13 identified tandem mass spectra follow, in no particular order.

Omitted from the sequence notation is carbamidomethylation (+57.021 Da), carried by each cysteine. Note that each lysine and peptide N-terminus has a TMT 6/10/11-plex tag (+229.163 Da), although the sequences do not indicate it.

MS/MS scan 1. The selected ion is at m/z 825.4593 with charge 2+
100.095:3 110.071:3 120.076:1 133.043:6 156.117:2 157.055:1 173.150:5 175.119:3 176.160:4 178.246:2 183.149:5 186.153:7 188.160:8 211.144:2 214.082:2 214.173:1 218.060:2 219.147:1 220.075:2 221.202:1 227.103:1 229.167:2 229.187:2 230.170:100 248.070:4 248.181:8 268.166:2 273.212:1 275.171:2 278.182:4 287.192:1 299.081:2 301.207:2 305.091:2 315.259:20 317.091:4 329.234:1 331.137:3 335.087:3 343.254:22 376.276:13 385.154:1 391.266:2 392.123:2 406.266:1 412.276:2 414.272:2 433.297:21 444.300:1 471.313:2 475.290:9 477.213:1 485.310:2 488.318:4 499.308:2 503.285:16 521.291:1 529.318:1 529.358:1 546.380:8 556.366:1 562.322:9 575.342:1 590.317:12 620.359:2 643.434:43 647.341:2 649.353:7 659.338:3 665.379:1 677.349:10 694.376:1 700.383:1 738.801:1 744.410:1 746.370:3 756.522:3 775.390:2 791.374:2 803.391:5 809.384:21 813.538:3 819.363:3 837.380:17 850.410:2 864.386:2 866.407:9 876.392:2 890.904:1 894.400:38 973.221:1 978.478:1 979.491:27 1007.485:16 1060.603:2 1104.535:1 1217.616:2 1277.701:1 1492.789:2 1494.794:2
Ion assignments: y(1) = 376.28, y(2) = 433.30, y(3) = 546.38, y(4) = 643.43, y(5) = 756.52, y(6) = 813.54, y(8) = 1060.60, b(1) = 343.25, b(2) = 503.29, b(3) = 590.32, b(4) = 677.35, b(5) = 837.38, b(6) = 894.40, b(7) = 1007.49, b(8) = 1104.54, b(9) = 1217.62, y(3)-NH3 = 529.36, b(4)-H2O = 659.34, b(5)-H2O = 819.36, b(6)-H2O = 876.39, a(1) = 315.26, a(2) = 475.29, a(3) = 562.32, a(4) = 649.35, a(5) = 809.38, a(6) = 866.41, a(7) = 979.49, LP-CO internal = 183.15, LP internal = 211.14, CG internal = 218.06, CS-CO internal = 220.08, CS internal = 248.07, GLP internal = 268.17, SCG internal = 305.09, SSCG internal = 392.12, imm C(cam) = 133.04, intact tag = 230.17
Candidate: LCSSCGLPLGK (secure)
PTMs: only the fixed ones
Mass error: -0.4 ppm
Backbone bonds with an ion: 10 of 10
Taxon: Homo sapiens

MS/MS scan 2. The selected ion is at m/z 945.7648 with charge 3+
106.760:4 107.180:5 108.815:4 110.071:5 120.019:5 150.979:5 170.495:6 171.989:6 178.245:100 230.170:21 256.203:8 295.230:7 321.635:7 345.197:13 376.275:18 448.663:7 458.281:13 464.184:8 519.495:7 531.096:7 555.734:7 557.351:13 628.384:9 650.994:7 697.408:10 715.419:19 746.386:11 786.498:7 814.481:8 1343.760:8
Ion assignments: y(1) = 376.28, b(1) = 345.20, b(2) = 458.28, b(3) = 557.35, b(4) = 628.38, b(5) = 715.42, b(6) = 814.48, y(5)-CH4SO = 746.39, b(5)-H2O = 697.41, imm H = 110.07, intact tag = 230.17
Candidate: DLVASVPDM[+15.9949]QGDGEDNHM[+15.9949]DGDK (probable)
PTMs: oxidation on M9 and oxidation on M18
Mass error: -0.5 ppm
Backbone bonds with an ion: 7 of 21
Taxon: Homo sapiens

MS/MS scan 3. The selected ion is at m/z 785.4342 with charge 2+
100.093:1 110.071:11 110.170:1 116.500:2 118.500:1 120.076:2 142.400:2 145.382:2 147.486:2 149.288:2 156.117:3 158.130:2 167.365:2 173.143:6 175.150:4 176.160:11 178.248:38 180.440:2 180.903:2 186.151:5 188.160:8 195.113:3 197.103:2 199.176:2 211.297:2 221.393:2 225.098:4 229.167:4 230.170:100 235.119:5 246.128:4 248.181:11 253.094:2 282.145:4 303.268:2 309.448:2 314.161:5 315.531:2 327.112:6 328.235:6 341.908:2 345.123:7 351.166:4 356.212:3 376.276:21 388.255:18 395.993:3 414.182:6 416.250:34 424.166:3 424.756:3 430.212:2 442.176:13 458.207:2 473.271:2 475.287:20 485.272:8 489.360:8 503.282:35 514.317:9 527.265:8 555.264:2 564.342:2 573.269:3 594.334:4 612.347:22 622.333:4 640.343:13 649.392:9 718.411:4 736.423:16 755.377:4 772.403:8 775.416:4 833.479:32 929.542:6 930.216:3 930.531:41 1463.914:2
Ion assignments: y(1) = 376.28, y(2) = 489.36, y(3) = 649.39, y(4) = 736.42, y(5) = 833.48, y(6) = 930.53, b(1) = 416.25, b(2) = 503.28, b(3) = 640.34, y(4)-H2O = 718.41, b(2)-H2O = 485.27, b(3)-H2O = 622.33, a(1) = 388.26, a(2) = 475.29, a(3) = 612.35, PP internal = 195.11, SH-CO internal = 197.10, SH internal = 225.10, HP internal = 235.12, PPS internal = 282.15, PSC-H2O internal = 327.11, PSC internal = 345.12, PPSC internal = 442.18, PSCI internal = 458.21, PPSCI internal = 555.26, imm H = 110.07, intact tag = 230.17
Candidate: WSHPPSCIK (secure)
PTMs: only the fixed ones
Mass error: -0.0 ppm
Backbone bonds with an ion: 8 of 8
Taxon: Homo sapiens

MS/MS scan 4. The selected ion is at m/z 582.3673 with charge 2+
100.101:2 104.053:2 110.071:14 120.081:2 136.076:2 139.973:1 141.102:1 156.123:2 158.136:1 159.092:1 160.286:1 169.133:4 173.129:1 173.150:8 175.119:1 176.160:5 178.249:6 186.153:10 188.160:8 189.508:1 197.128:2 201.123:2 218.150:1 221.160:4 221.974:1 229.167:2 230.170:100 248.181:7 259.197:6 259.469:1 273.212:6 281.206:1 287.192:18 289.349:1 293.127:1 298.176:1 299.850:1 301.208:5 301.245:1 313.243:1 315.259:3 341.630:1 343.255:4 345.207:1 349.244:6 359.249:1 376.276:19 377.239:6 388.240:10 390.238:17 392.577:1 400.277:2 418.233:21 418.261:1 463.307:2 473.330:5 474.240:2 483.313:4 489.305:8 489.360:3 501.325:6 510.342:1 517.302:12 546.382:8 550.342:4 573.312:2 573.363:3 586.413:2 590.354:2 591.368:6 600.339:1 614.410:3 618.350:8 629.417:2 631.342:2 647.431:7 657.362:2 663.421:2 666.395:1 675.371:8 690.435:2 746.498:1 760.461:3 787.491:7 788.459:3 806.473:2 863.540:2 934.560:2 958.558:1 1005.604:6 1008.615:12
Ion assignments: y(1) = 376.28, y(2) = 489.36, y(3) = 546.38, y(4) = 647.43, y(5) = 746.50, b(1) = 287.19, b(2) = 418.23, b(3) = 517.30, b(4) = 618.35, b(5) = 675.37, b(6) = 788.46, y(1)-NH3 = 359.25, y(4)-H2O = 629.42, b(4)-H2O = 600.34, b(5)-H2O = 657.36, a(1) = 259.20, a(2) = 390.24, a(3) = 489.31, a(4) = 590.35, a(6) = 760.46, precursor-H2O 2+ = 573.36, imm M = 104.05, intact tag = 230.17
Candidate: GMVTGLK (secure)
PTMs: only the fixed ones
Mass error: +4.4 ppm
Backbone bonds with an ion: 6 of 6
Taxon: Homo sapiens

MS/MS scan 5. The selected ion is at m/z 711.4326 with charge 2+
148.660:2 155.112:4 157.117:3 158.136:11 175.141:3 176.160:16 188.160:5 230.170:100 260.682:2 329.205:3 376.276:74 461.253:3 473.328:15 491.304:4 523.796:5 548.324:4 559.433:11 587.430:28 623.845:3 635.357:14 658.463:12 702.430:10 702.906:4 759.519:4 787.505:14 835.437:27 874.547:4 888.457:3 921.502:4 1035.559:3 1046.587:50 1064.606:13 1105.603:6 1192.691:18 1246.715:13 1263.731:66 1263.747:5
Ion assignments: y(1) = 376.28, y(2) = 491.30, y(3) = 548.32, y(4) = 635.36, y(6) = 835.44, b(1) = 587.43, b(2) = 658.46, b(3) = 787.51, b(4) = 874.55, b(6) = 1046.59, b(6) 2+ = 523.80, a(1) = 559.43, a(3) = 759.52, precursor-H2O 2+ = 702.43, intact tag = 230.17
Candidate: KAESGDK (secure)
PTMs: only the fixed ones
Mass error: +0.9 ppm
Backbone bonds with an ion: 6 of 6
Taxon: Homo sapiens

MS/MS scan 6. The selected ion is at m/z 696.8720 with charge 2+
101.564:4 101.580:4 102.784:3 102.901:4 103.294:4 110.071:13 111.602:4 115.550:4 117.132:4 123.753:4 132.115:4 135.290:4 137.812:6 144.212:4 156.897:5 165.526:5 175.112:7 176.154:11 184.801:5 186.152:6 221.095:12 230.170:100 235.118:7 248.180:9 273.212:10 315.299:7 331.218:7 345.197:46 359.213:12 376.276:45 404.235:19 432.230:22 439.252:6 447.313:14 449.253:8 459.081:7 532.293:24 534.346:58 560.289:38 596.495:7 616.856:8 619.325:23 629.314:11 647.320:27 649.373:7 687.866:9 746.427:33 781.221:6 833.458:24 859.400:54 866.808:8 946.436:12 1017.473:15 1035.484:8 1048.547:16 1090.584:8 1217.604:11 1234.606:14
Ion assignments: y(1) = 376.28, y(2) = 447.31, y(3) = 534.35, y(4) = 649.37, y(5) = 746.43, y(6) = 833.46, y(8) = 1048.55, b(1) = 345.20, b(2) = 432.23, b(3) = 560.29, b(4) = 647.32, b(6) = 859.40, b(7) = 946.44, b(8) = 1017.47, b(4)-H2O = 629.31, a(2) = 404.24, a(3) = 532.29, a(4) = 619.33, precursor-H2O 2+ = 687.87, intact tag = 230.17
Candidate: DSQSPDSAK (secure)
PTMs: only the fixed ones
Mass error: -0.3 ppm
Backbone bonds with an ion: 8 of 8

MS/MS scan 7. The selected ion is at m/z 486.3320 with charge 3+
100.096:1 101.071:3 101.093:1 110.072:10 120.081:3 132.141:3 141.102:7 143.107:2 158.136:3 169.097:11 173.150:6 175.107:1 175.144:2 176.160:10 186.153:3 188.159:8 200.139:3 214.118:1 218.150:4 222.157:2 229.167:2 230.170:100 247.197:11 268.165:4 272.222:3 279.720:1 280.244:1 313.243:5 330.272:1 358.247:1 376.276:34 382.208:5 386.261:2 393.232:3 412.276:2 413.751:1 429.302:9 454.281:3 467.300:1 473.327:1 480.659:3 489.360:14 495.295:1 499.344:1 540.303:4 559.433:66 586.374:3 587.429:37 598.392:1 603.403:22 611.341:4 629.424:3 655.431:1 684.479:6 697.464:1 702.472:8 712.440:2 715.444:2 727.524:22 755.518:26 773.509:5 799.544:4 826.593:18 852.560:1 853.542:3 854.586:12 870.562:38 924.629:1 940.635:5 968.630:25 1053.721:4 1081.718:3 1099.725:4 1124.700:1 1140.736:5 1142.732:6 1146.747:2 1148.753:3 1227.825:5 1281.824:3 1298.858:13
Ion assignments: y(1) = 376.28, y(2) = 489.36, y(3) = 603.40, y(4) = 702.47, y(5) = 773.51, y(6) = 870.56, b(1) = 587.43, b(2) = 684.48, b(3) = 755.52, b(4) = 854.59, b(5) = 968.63, b(6) = 1081.72, y(3)-NH3 = 586.37, y(6)-NH3 = 853.54, a(1) = 559.43, a(3) = 727.52, a(4) = 826.59, a(5) = 940.64, a(6) = 1053.72, precursor-NH3 3+ = 480.66, PA-CO internal = 141.10, PA internal = 169.10, VN internal = 214.12, PAV internal = 268.17, PAVN internal = 382.21, PAVNI internal = 495.30, intact tag = 230.17
Candidate: KPAVNIK (secure)
PTMs: only the fixed ones
Mass error: -0.3 ppm
Backbone bonds with an ion: 6 of 6

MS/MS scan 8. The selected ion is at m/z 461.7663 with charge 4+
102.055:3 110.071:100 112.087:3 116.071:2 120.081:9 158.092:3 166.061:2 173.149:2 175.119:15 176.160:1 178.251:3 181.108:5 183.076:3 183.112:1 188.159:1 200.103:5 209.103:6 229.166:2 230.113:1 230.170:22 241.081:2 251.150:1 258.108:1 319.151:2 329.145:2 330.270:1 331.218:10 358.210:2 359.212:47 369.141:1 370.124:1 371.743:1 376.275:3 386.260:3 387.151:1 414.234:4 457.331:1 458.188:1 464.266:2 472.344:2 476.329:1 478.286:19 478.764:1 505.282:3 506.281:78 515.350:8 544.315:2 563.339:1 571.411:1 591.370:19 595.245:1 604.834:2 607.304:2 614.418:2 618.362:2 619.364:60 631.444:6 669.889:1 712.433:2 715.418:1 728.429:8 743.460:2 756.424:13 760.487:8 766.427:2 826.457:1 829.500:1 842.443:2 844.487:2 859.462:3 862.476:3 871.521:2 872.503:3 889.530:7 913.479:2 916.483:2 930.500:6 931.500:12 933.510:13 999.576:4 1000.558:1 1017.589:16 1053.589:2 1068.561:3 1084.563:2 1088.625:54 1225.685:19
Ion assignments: y(1) = 175.12, y(3) = 631.44, y(4) = 760.49, y(5) = 889.53, y(6) = 1017.59, y(7) = 1088.63, y(8) = 1225.69, y(9) 2+ = 669.89, b(1) = 359.21, b(2) = 506.28, b(3) = 619.36, b(4) = 756.42, b(5) 2+ = 414.23, b(7) = 1084.56, b(8) 2+ = 607.30, y(1)-NH3 = 158.09, y(2)-NH3 = 515.35, y(3)-NH3 = 614.42, y(4)-NH3 = 743.46, y(4)-H2O 2+ = 371.74, y(5)-H2O = 871.52, y(5)-NH3 = 872.50, y(6)-H2O = 999.58, y(6)-NH3 = 1000.56, y(8)-NH3 2+ = 604.83, b(10)-H2O 2+ = 826.46, a(1) = 331.22, a(2) = 478.29, a(3) = 591.37, a(4) = 728.43, HA-CO internal = 181.11, AQ internal = 200.10, HA internal = 209.10, QE-CO internal = 230.11, LH internal = 251.15, QE internal = 258.11, AQE internal = 329.15, QEE-H2O internal = 369.14, QEE internal = 387.15, VK internal = 457.33, AQEE internal = 458.19, EEVK internal = 715.42, imm E = 102.06, imm H = 110.07, imm R-NH3 = 112.09, imm F = 120.08, intact tag = 230.17
Candidate: EFLHAQEEVKR (secure)
PTMs: only the fixed ones
Mass error: +0.2 ppm
Backbone bonds with an ion: 9 of 10
Taxon: Homo sapiens

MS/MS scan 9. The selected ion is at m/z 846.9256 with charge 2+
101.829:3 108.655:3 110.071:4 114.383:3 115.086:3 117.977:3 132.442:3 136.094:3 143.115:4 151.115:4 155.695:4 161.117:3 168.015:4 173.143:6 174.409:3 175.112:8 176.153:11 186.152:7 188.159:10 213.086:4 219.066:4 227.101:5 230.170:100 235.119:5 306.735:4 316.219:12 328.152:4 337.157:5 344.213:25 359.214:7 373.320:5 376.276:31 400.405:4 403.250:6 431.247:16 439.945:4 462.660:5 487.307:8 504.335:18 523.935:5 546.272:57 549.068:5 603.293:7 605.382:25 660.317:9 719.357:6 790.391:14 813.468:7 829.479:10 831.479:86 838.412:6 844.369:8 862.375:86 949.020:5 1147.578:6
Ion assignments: y(1) = 376.28, y(2) = 504.34, y(3) = 605.38, y(5) = 831.48, y(9) = 1147.58, b(1) = 344.21, b(2) = 431.25, b(3) = 546.27, b(4) = 603.29, b(5) = 660.32, b(7) = 862.38, y(2)-NH3 = 487.31, y(5)-H2O = 813.47, b(7)-H2O = 844.37, a(1) = 316.22, a(2) = 403.25, precursor-NH3 2+ = 838.41, DP internal = 213.09, PE internal = 227.10, PET internal = 328.15, intact tag = 230.17
Candidate: NSDGGSDPETQK (secure)
PTMs: only the fixed ones
Mass error: -0.1 ppm
Backbone bonds with an ion: 9 of 11
Taxon: Homo sapiens

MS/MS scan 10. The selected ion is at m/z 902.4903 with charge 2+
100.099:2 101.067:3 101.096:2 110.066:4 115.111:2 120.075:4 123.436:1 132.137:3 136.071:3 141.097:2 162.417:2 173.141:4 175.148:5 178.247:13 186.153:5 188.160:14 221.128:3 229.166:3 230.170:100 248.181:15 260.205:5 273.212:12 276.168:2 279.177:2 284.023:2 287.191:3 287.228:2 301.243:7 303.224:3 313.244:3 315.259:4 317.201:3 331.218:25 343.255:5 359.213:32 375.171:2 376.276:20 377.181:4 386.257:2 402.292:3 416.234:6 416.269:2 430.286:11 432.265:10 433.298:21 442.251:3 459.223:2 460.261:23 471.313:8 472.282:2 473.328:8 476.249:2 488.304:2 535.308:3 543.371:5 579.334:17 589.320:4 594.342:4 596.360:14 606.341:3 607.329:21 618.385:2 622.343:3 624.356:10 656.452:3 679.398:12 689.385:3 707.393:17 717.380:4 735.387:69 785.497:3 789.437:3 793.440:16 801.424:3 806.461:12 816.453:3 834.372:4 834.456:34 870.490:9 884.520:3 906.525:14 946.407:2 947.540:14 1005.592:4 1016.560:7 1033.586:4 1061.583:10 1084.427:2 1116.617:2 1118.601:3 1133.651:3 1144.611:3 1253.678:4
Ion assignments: y(1) = 376.28, y(2) = 433.30, y(3) = 596.36, b(1) = 359.21, b(2) = 460.26, b(3) = 607.33, b(4) = 735.39, b(5) = 834.46, b(6) = 947.54, b(7) = 1061.58, y(2)-NH3 = 416.27, y(4)-CH4SO = 679.40, y(5)-CH4SO = 793.44, y(6)-CH4SO = 906.53, y(7)-CH4SO = 1005.59, y(8)-CH4SO = 1133.65, b(2)-H2O = 442.25, b(3)-H2O = 589.32, b(4)-H2O = 717.38, b(5)-H2O = 816.45, a(1) = 331.22, a(2) = 432.27, a(3) = 579.33, a(4) = 707.39, a(5) = 806.46, a(7) = 1033.59, precursor-CH4SO 2+ = 870.49, LNM[+15.9949] internal = 375.17, TFQ internal = 377.18, TFQV internal = 476.25, intact tag = 230.17
Candidate: ETFQVLNM[+15.9949]YGK (secure)
PTMs: oxidation on M8
Mass error: +1.0 ppm
Backbone bonds with an ion: 10 of 10
Taxon: Homo sapiens

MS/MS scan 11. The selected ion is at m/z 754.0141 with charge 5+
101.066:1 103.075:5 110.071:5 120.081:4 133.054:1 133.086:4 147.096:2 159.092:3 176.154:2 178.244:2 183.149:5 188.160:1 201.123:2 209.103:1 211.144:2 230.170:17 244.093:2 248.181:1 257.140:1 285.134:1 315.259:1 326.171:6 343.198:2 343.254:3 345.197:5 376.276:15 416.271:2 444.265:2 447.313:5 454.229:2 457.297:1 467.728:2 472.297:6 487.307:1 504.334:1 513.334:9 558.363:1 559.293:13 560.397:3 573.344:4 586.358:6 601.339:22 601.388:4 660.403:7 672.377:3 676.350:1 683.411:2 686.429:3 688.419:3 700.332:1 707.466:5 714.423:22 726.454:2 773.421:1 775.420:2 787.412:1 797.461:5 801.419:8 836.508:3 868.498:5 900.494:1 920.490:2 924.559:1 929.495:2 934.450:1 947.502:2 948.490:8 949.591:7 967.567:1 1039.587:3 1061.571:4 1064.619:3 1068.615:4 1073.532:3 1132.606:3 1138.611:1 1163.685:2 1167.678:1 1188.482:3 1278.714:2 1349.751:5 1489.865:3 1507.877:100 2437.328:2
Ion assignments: y(1) = 376.28, y(2) = 513.33, y(3) = 660.40, y(4) = 797.46, y(5) = 868.50, y(6) = 967.57, y(7) = 1068.62, y(8) = 1167.68, b(1) = 343.25, b(2) = 472.30, b(3) = 601.34, b(4) = 714.42, b(6) = 924.56, b(7) = 1039.59, a(1) = 315.26, a(3) = 573.34, a(4) = 686.43, PLD internal = 326.17, PLDQ internal = 454.23, imm H = 110.07, imm F = 120.08, intact tag = 230.17
Candidate: IEEIPLDQVDIDKENEM[+15.9949]LVTVAHFHK (secure)
PTMs: oxidation on M17
Mass error: +2.0 ppm
Backbone bonds with an ion: 14 of 25
Taxon: Homo sapiens

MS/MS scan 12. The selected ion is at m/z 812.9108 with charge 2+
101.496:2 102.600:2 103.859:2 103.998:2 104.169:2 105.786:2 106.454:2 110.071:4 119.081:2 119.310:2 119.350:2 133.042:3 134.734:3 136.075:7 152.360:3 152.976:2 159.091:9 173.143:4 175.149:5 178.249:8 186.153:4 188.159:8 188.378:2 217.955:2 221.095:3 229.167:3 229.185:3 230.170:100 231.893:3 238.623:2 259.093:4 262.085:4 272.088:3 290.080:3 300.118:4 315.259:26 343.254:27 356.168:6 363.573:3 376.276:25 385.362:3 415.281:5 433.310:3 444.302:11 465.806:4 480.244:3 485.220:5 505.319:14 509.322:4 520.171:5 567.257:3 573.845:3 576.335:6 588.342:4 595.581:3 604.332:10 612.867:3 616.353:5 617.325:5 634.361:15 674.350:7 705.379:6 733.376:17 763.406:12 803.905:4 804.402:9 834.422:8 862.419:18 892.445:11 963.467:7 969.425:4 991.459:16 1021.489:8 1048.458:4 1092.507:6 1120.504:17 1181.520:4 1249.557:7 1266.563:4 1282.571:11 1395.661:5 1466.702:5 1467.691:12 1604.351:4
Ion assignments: y(1) = 376.28, y(2) = 505.32, y(3) = 634.36, y(4) = 763.41, y(5) = 892.45, y(6) = 1021.49, y(7) = 1181.52, y(8) = 1282.57, b(1) = 343.25, b(2) = 444.30, b(3) = 604.33, b(4) = 733.38, b(5) = 862.42, b(6) = 991.46, b(7) = 1120.50, b(8) = 1249.56, y(3)-H2O = 616.35, a(1) = 315.26, a(3) = 576.34, a(4) = 705.38, a(5) = 834.42, a(6) = 963.47, a(7) = 1092.51, precursor-H2O 2+ = 803.91, precursor-NH3 2+ = 804.40, EE internal = 259.09, TC internal = 262.09, CE internal = 290.08, TCEE internal = 520.17, imm C(cam) = 133.04, intact tag = 230.17
Candidate: LTCEEEEEK (secure)
PTMs: only the fixed ones
Mass error: +0.2 ppm
Backbone bonds with an ion: 8 of 8

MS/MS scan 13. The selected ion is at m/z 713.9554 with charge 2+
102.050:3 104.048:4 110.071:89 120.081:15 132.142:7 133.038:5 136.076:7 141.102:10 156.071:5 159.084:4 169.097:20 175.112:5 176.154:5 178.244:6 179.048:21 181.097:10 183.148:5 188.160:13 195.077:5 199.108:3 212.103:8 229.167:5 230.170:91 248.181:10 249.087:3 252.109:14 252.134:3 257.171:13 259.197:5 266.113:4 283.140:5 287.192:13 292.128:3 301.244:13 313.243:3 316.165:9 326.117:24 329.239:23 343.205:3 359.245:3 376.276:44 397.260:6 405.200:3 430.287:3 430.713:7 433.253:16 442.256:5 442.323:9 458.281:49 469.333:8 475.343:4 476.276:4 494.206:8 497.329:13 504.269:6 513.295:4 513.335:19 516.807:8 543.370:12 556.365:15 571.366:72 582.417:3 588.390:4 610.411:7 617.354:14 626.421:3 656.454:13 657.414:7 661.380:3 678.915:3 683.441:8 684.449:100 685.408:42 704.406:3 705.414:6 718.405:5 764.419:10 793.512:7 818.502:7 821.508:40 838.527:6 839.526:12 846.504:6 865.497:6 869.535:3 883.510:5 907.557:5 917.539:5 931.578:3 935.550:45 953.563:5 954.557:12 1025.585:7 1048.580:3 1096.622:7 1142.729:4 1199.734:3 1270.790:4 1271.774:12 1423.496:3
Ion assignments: y(1) = 376.28, y(2) = 475.34, y(4) = 704.41, b(1) = 287.19, b(3) = 497.33, b(4) = 610.41, b(6) = 838.53, y(1)-NH3 = 359.25, y(7)-H2O 2+ = 513.34, b(7)-NH3 = 935.55, a(1) = 259.20, a(3) = 469.33, a(4) = 582.42, intact tag = 230.17
Candidate: GPILLDNVK (probable)
PTMs: only the fixed ones
Mass error: +0.1 ppm
Backbone bonds with an ion: 7 of 8
Taxon: Homo sapiens

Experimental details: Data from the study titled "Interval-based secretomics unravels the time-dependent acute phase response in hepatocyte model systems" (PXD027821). The sample originates from Homo sapiens. Proteolysis: trypsin. Note that the instrument was Q Exactive.